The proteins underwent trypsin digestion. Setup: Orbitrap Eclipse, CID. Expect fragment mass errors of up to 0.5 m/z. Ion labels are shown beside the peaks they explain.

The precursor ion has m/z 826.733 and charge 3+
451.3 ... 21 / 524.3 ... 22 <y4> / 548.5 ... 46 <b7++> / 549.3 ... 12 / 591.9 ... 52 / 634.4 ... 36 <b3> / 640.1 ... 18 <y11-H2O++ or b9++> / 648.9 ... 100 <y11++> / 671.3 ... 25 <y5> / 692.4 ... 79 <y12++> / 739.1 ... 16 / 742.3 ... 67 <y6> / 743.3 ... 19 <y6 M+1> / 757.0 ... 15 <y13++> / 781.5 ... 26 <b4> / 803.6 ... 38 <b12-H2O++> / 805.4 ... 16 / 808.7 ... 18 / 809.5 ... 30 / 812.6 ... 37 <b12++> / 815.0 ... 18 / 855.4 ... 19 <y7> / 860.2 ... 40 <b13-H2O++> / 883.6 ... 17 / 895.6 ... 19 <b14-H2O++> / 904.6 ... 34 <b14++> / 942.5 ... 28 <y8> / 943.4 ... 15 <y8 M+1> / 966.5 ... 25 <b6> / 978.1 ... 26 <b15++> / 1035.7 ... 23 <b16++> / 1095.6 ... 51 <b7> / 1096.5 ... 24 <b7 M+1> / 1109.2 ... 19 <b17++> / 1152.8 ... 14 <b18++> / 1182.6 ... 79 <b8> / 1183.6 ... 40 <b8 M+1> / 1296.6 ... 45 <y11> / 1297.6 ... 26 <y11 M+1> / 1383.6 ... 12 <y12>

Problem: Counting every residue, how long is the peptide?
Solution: Number of residues: 19.

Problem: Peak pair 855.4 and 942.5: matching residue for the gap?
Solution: Observed 87.1, residue mass 87.0, matched to serine (S).

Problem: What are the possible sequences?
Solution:
1. (tmtpro)-SIEFGQESPEQSLAM(ox)DFSR (99%)